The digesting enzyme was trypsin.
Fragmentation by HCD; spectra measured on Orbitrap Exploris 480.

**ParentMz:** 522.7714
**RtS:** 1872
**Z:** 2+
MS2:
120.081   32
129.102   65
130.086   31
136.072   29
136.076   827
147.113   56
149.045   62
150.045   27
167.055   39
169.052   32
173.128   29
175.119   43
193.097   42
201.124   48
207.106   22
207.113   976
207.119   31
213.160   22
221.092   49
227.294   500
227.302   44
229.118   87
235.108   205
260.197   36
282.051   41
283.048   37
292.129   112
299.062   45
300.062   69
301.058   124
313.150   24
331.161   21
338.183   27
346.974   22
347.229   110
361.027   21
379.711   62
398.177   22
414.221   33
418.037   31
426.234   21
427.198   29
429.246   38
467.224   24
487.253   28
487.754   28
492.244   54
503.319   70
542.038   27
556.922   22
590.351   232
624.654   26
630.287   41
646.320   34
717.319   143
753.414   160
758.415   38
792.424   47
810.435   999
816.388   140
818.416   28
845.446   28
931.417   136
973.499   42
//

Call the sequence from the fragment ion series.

The precursor ion (m/z 522.7714, charge 2+) has a neutral mass of 1043.528 Da.

Here is the y series, read from the C-terminus and starting from water plus a proton (19.018):
y1 147.113: +128.095 = K
y2 260.197: +113.084 = L/I
y3 347.229: +87.032 = S
y ion 503.319: +156.090 = a gap that fits R, or G + V (order open)
y ion 590.351: +87.032 = S
y ion 753.414: +163.063 = Y
y ion 810.435: +57.021 = G
y ion 973.499: +163.064 = Y
Delta (MH+ - last y): 71.04 = A

b ions in order from the N-terminus, measured from a proton (1.007):
b2 235.108: +234.101 = a gap that fits A + Y, or F + S, or H + P (order open)
b3 292.129: +57.021 = G

These steps get as far as AYGYS<156.090>SLK, leaving the gaps open. Each L may be isoleucine.

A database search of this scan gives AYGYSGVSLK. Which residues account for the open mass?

156.090: GV, 156.090 by calculation
The whole peptide comes to 1043.529 Da, against 1043.528 measured.

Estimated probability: 0.99
Peaks accounted for: 810.435: y8; 207.113: a2; 136.076: imm(Y); 590.351: y6; 235.108: b2; 753.414: y7; 292.129: b3; 347.229: y3; 503.319: y5; 129.102: y1-H2O; 147.113: y1; 221.092: internal-YG; 201.124: internal-SL; 792.424: y8-H2O; 193.097: internal-YG-CO; 973.499: y9; 260.197: y2; 130.086: y1-NH3; 173.128: internal-SL-CO; 487.754: y9^2 isotope; 487.253: y9^2; 331.161: internal-SGVS
Probably mixed in: IDVSYEYR (2+), giving 175.119: y1; 229.118: b2; 338.183: y2; 467.224: y3; 630.287: y4; 717.319: y5; 816.388: y6; 931.417: y7